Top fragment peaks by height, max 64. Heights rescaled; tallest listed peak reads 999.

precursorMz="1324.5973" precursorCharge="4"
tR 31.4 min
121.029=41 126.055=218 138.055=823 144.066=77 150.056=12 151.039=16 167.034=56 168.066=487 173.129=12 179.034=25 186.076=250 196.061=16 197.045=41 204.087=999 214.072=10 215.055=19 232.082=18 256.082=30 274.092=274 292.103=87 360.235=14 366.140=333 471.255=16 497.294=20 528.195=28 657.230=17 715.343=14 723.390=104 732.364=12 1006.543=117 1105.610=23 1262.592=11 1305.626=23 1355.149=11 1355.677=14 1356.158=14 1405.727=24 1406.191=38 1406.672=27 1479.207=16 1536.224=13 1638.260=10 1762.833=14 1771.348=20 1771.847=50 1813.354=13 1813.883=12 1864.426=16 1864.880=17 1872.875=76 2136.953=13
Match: unknown
Precursor neutral mass: 5294.360 Da

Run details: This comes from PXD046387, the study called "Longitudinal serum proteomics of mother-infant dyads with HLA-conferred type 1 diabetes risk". The analysed material came from Homo sapiens. Sample conditions: material: serum; clinical group: HLA-conferred type 1 diabetes risk. Protein digestion was performed with trypsin. Precursors were fragmented using HCD; instrument: Q Exactive HF.